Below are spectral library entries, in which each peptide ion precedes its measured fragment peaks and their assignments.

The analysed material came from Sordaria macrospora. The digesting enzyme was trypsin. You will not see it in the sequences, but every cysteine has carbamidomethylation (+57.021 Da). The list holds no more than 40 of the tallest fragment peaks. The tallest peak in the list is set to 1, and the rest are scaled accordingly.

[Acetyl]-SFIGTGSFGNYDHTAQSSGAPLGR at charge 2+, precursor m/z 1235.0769
-----
> 215.139 ... 0.937
> 231.097 ... 0.368
> 232.140 ... 0.163 <y2>
> 259.108 ... 0.478 <b2-H2O>
> 277.118 ... 0.260 <b2>
> 360.140 ... 0.545
> 362.207 ... 0.144 <a3>
> 390.202 ... 0.408 <b3>
> 442.277 ... 0.983 <y4>
> 447.223 ... 0.296 <b4>
> 459.212 ... 0.150
> 570.334 ... 0.380 <y6>
> 587.287 ... 0.201 <b6-H2O>
> 657.371 ... 0.278 <y7>
> 744.399 ... 0.574 <y8>
> 872.458 ... 0.511 <y9>
> 943.495 ... 0.664 <y10>
> 1012.463 ... 0.203
> 1040.978 ... 0.444
> 1044.543 ... 0.743 <y11>
> 1097.520 ... 0.267
> 1171.057 ... 0.170
> 1181.603 ... 1.000 <y12>
> 1217.568 ... 0.263
> 1226.571 ... 0.983 <p-NH3^2+>
> 1227.055 ... 0.503
> 1296.628 ... 0.474 <y13>
> 1426.618 ... 0.171
> 1459.700 ... 0.155 <y14>
> 1460.681 ... 0.217
> 1527.677 ... 0.179
> 1597.683 ... 0.217 <b15>
> 1630.770 ... 0.305 <y16>
> 1631.761 ... 0.490 <y16 M+1>
> 1725.751 ... 0.168 <b16>
> 1777.835 ... 0.283 <y17>
> 1864.835 ... 0.151
> 1921.866 ... 0.845 <y19>
> 2027.868 ... 0.358 <b20>
> 2079.952 ... 0.520 <y21>
-----
Confidence in the match: 99%

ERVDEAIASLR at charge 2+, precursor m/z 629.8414
-----
> 87.704 ... 0.020
> 121.610 ... 0.018
> 126.450 ... 0.027
> 126.469 ... 0.042
> 126.484 ... 0.020
> 156.936 ... 0.017
> 158.093 ... 0.031 <y1-NH3>
> 173.128 ... 0.021 <internal-SL-CO>
> 175.119 ... 0.359 <y1>
> 196.557 ... 0.090
> 201.124 ... 0.029 <internal-SL>
> 251.113 ... 0.094
> 269.124 ... 0.168 <b2-NH3>
> 271.176 ... 0.071 <y2-NH3>
> 286.151 ... 0.103 <b2>
> 358.208 ... 0.036 <y3-NH3>
> 375.234 ... 0.045 <y3>
> 429.250 ... 0.045 <y4-NH3>
> 446.273 ... 0.185 <y4>
> 500.246 ... 0.407 <b4>
> 556.806 ... 0.043 <y10-NH3^2+>
> 559.358 ... 0.060 <y5>
> 565.320 ... 0.567 <y10^2+>
> 614.840 ... 0.030
> 700.321 ... 0.075 <b6>
> 705.180 ... 0.025
> 734.940 ... 0.034
> 759.437 ... 0.464 <y7>
> 813.408 ... 0.135 <b7>
> 874.451 ... 0.177
> 884.447 ... 0.160 <b8>
> 953.468 ... 0.046 <b9-H2O>
> 971.481 ... 0.131 <b9>
> 973.539 ... 0.285 <y9>
> 1056.554 ... 0.128
> 1084.559 ... 0.186 <b10>
> 1240.661 ... 1.000
> 1297.891 ... 0.036
-----
Confidence in the match: 99%

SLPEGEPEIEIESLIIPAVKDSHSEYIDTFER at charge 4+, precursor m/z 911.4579
-----
> 312.156 ... 0.026
> 340.187 ... 0.023 <internal-LPE>
> 413.166 ... 0.118 <internal-PEGE>
> 469.229 ... 0.037 <internal-EPEI>
> 552.278 ... 0.070 <y4>
> 639.262 ... 0.032 <internal-PEGEPE>
> 667.297 ... 0.030 <y5>
> 711.355 ... 0.026 <internal-PEIEIE>
> 752.345 ... 0.068
> 780.383 ... 0.032 <y6>
> 881.385 ... 0.141
> 943.448 ... 0.025 <y7>
> 948.941 ... 0.035
> 994.473 ... 0.067
> 1072.502 ... 0.023 <y8>
> 1123.507 ... 0.034
> 1159.529 ... 0.033 <y9>
> 1160.548 ... 0.033
> 1161.100 ... 0.040
> 1192.539 ... 0.128
> 1210.546 ... 0.056
> 1225.623 ... 0.036
> 1305.619 ... 0.077 <b12-H2O>
> 1323.642 ... 0.033 <b12>
> 1324.635 ... 0.044 <b12 M+1>
> 1383.624 ... 0.029 <y11>
> 1436.719 ... 0.030
> 1498.642 ... 0.024 <y12>
> 1499.633 ... 0.027 <y12 M+1>
> 1626.737 ... 0.053 <y13>
> 1726.816 ... 0.030
> 1875.890 ... 0.038 <y16-H2O>
> 1892.907 ... 0.025
> 1893.881 ... 1.000 <y16>
> 2006.983 ... 0.275 <y17>
> 2120.054 ... 0.206 <y18>
> 2233.149 ... 0.054 <y19>
> 2562.308 ... 0.044 <y22>
> 3031.535 ... 0.118
> 3442.656 ... 0.096 <y30>
-----
Confidence in the match: 98%

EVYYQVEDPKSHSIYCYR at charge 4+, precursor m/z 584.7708
-----
> 173.128 ... 0.103
> 175.119 ... 0.035 <y1>
> 181.097 ... 0.123
> 182.129 ... 0.039
> 183.113 ... 0.371
> 200.139 ... 0.060
> 201.123 ... 0.456 <a2>
> 211.107 ... 0.082 <b2-H2O>
> 225.099 ... 0.045 <internal-SH>
> 226.155 ... 0.123 <internal-PK>
> 229.118 ... 0.100 <b2>
> 235.145 ... 0.037
> 245.077 ... 0.032 <internal-ED>
> 275.101 ... 0.049
> 292.129 ... 0.211 <internal-YQ>
> 299.138 ... 0.324 <internal-YY-CO>
> 313.186 ... 0.028 <internal-PKS>
> 327.133 ... 0.062 <internal-YY>
> 374.170 ... 0.038 <b3-H2O>
> 454.192 ... 0.122
> 498.212 ... 0.100 <y3>
> 656.319 ... 0.090
> 661.274 ... 0.385 <y4>
> 774.361 ... 0.159 <y5>
> 827.888 ... 0.054
> 861.391 ... 0.334 <y6>
> 891.909 ... 0.034
> 976.492 ... 0.062
> 998.450 ... 0.197 <y7>
> 1067.461 ... 0.039 <y8-H2O>
> 1085.484 ... 0.333 <y8>
> 1213.573 ... 0.059 <y9>
> 1292.615 ... 0.150 <y10-H2O>
> 1310.632 ... 1.000 <y10>
> 1425.639 ... 0.075
> 1536.687 ... 0.060 <y12-H2O>
> 1554.693 ... 0.089 <y12>
> 1653.765 ... 0.268 <y13>
> 1763.820 ... 0.085 <y14-H2O>
> 1764.804 ... 0.124 <y14-NH3>
-----
Confidence in the match: 99%